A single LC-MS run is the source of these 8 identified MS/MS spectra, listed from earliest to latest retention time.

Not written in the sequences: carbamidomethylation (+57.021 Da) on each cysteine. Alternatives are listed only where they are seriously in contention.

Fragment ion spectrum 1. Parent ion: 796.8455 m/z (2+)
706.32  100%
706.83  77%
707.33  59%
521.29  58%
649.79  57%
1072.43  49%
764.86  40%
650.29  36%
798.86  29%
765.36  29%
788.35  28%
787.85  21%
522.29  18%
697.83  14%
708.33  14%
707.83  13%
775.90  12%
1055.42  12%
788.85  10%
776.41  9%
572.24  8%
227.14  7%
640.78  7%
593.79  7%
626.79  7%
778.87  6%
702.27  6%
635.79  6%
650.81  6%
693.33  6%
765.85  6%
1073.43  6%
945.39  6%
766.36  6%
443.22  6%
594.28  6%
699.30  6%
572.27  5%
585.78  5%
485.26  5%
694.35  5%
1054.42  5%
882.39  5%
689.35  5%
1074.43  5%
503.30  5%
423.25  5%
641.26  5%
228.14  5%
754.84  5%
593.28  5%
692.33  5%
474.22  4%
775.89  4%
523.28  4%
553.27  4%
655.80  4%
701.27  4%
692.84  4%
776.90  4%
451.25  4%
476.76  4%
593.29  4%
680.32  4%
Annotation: y4 (521.29), b4 (443.22), b5 (572.24), b6 (701.27), b9 (1072.43), b12++ (706.32), y4-H2O (503.30), b9-H2O (1054.42), b9-NH3 (1055.42), precursor-H2O++ (787.85), y4 iso1 (522.29), b9 iso1 (1073.43)
Best hit: HGTM[Oxidation]EEDKQPEIY
Assignment confidence: 0.98
Error: -3.8 ppm
Backbone bonds with an ion: 5 of 12
Neutral mass: 1591.676 Da

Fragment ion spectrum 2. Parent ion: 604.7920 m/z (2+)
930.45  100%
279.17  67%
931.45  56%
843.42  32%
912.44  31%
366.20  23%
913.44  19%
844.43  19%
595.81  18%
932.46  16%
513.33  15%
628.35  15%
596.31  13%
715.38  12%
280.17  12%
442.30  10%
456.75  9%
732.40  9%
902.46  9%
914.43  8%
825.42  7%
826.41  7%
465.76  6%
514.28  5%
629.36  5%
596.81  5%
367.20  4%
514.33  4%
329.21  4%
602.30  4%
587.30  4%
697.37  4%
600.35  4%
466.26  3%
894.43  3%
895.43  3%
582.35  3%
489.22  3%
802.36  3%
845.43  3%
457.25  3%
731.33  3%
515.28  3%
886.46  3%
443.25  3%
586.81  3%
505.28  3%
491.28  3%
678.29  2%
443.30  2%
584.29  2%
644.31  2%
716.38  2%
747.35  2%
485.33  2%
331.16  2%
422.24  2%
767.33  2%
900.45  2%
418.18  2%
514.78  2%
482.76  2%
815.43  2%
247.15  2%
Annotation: y2 (279.17), y3 (366.20), y7 (767.33), b3 (329.21), b4 (442.30), b5 (513.33), b6 (628.35), b7 (715.38), b8 (843.42), b9 (930.45), y6-H2O (678.29), b7-H2O (697.37), b8-H2O (825.42), b9-H2O (912.44), a5 (485.33), a6 (600.35), a9 (902.46), precursor-H2O++ (595.81), y3 iso1 (367.20), b4 iso1 (443.25), b5 iso1 (514.28), b6 iso1 (629.36), b7 iso1 (716.38), b8 iso1 (844.43), b9 iso1 (931.45)
Best hit: KAELADSQSPY
Assignment confidence: 0.99
Error: -2.2 ppm
Backbone bonds with an ion: 7 of 10
Neutral mass: 1207.569 Da

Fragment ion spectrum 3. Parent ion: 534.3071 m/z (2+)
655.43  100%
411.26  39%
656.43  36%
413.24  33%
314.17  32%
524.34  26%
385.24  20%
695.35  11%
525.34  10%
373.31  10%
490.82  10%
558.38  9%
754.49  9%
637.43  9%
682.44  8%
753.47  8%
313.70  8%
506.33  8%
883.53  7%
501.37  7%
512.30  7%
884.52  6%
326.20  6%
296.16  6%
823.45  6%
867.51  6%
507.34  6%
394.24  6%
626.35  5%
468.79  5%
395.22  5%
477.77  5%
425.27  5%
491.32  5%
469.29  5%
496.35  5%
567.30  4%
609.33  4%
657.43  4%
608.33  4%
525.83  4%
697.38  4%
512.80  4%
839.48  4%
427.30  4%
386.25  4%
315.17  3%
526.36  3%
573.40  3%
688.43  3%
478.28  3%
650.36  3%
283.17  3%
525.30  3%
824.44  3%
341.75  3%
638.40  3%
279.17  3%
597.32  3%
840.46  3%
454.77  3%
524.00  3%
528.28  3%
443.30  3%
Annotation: y3 (373.31), y4 (501.37), y5 (558.38), y6 (655.43), y7 (754.49), y8 (883.53), y9++ (490.82), b3 (314.17), b4 (413.24), b6 (567.30), b7 (695.35), b8 (823.45), y6-H2O (637.43), b3-H2O (296.16), a4 (385.24), y6 iso1 (656.43), b8 iso1 (824.44)
Best hit: SPEVPGQKIL
Assignment confidence: 0.99
Error: -2.4 ppm
Backbone bonds with an ion: 8 of 9
Neutral mass: 1066.600 Da

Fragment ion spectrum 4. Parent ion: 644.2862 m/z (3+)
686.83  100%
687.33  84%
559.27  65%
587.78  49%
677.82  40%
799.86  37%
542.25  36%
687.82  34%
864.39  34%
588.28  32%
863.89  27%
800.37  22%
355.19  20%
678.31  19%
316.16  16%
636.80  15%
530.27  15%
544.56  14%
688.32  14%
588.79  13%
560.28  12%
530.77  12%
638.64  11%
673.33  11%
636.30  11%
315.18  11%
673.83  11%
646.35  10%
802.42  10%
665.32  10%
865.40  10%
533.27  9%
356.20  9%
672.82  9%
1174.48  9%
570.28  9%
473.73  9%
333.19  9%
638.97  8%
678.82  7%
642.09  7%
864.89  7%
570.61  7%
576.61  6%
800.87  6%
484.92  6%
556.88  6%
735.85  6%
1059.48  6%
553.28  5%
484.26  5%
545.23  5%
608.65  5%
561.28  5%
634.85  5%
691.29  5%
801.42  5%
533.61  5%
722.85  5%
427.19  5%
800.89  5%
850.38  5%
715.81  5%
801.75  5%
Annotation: y2 (333.19), y4 (559.27), b6 (691.29), b9++ (473.73), b10 (1059.48), b10++ (530.27), b11 (1174.48), b11++ (587.78), b12++ (636.30), b13++ (686.83), b15++ (799.86), b16++ (863.89), y2-H2O (315.18), y4-NH3 (542.25), b6-H2O (673.33), y2-NH3 or b9+++ (316.16), precursor-H2O+++ (638.64), y4 iso1 (560.28)
Best hit: HACAHNPTGIDPTPEQW
Assignment confidence: 0.99
Error: -3.1 ppm
Backbone bonds with an ion: 8 of 16
Neutral mass: 1929.837 Da

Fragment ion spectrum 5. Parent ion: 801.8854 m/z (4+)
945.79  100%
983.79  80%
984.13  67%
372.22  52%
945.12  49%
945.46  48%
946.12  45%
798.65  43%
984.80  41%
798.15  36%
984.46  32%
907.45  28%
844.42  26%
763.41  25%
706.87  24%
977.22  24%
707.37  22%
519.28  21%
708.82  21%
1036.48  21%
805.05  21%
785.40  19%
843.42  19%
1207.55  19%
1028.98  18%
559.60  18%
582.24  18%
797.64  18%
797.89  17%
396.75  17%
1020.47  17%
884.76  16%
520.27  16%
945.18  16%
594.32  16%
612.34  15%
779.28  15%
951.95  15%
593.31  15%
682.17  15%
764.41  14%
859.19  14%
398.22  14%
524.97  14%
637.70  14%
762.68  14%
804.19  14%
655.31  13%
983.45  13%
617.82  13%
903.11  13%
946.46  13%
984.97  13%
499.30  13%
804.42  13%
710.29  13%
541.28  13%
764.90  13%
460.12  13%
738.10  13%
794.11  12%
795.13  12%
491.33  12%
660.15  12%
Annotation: y5 (593.31), y8 (907.45), y9 (1036.48), y25+++ (945.12), y26+++ (983.79), b4 (372.22), b13++ (706.87), b14++ (763.41), b15++ (843.42), precursor-H2O++++ (797.64)
Best hit: AGKDPVQCSRDVVICPDASLEDAKKEGPY
Assignment confidence: 0.90
Error: -3.2 ppm
Backbone bonds with an ion: 8 of 28
Neutral mass: 3203.512 Da

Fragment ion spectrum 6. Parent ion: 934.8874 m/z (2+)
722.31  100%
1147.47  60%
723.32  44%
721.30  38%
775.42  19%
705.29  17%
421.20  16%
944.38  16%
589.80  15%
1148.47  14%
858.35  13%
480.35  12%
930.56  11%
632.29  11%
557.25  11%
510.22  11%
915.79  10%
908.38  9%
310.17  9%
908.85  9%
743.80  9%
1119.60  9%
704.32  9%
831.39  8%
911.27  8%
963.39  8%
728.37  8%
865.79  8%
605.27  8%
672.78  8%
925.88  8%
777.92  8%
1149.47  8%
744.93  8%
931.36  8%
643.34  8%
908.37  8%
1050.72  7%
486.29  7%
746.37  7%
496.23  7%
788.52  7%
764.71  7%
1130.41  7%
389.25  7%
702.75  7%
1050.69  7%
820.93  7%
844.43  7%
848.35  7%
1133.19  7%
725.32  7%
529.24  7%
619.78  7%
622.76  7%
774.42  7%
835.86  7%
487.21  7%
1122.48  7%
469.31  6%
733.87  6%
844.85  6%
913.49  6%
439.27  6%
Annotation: y4 (496.23), y6 (722.31), y7 (908.38), b3 (421.20), b5 (632.29), b9 (1147.47), y6-H2O (704.32), y6-NH3 (705.29), b8-NH3 (944.38), b9-NH3 (1130.41), precursor-H2O++ (925.88), y6 iso1 (723.32), b9 iso1 (1148.47)
Best hit: QEYPNSQNWPEDTNF
Assignment confidence: 0.90
Error: -2.5 ppm
Backbone bonds with an ion: 5 of 14
Neutral mass: 1867.760 Da

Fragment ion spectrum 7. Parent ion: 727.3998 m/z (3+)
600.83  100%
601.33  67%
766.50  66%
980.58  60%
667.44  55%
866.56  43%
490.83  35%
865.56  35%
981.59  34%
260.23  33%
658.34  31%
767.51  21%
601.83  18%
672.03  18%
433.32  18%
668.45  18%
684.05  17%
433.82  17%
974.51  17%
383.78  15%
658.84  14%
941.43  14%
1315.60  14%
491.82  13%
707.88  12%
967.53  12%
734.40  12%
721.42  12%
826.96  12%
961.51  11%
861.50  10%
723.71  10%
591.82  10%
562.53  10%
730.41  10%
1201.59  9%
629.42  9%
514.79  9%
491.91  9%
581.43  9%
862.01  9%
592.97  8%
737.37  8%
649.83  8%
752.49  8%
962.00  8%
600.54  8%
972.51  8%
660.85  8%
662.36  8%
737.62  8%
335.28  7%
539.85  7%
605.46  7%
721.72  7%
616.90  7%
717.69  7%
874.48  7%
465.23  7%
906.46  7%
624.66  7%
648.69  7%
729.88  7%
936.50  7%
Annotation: y2 (260.23), y5 (629.42), y8 (974.51), y10++ (600.83), y11 (1315.60), y11++ (658.34), y12++ (707.88), b6 (667.44), b7 (766.50), b7++ (383.78), b8 (865.56), b8++ (433.32), b9 (980.58), b9++ (490.83), y10-H2O++ (591.82), y15-H2O++ (861.50), precursor-H2O+++ (721.42), b6 iso1 (668.45), b7 iso1 (767.51), b9 iso1 (981.59)
Best hit: NAVRLLVVDPETDEQLQKL
Assignment confidence: 0.90
Error: -3.3 ppm
Backbone bonds with an ion: 7 of 18
Neutral mass: 2179.178 Da

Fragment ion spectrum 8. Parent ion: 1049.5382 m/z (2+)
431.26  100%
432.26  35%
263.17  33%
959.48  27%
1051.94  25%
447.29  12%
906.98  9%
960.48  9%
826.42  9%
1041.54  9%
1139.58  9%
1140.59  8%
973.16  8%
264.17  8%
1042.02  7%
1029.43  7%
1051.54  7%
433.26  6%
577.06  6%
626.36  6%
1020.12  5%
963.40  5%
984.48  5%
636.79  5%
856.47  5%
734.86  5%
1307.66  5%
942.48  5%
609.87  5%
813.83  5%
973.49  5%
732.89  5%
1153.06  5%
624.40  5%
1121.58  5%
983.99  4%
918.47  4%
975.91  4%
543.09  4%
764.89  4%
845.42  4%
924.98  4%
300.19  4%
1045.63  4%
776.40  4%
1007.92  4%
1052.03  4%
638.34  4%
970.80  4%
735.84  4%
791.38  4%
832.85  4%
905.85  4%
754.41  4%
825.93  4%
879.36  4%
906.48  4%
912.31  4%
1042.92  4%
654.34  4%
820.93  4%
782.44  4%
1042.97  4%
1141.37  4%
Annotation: y2 (263.17), y4 (431.26), y8 (791.38), y10 (959.48), b7 (624.40), b9 (782.44), b12 (1139.58), b14 (1307.66), b12-H2O (1121.58), a9 (754.41), y4 iso1 (432.26), y10 iso1 (960.48)
Best hit: GTVPVVASAQTQPASSSVPAPF
Assignment confidence: 0.90
Error: -5.9 ppm
Backbone bonds with an ion: 6 of 21
Neutral mass: 2097.062 Da

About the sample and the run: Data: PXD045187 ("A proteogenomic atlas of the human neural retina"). The analysed material came from Homo sapiens. Retina homogenised, reduced/alkylated, in-solution digestion with trypsin, chymotrypsin or LysC+AspN; Evosep One C18 (30 samples/day), timsTOF Pro 2, positive mode dda-PASEF. The sample: material: neural retina; clinical group: healthy (no visual impairment). Digested with chymotrypsin. The measurements were made on timsTOF Pro 2. Fragments were measured at unit resolution, so match them within 0.5 m/z.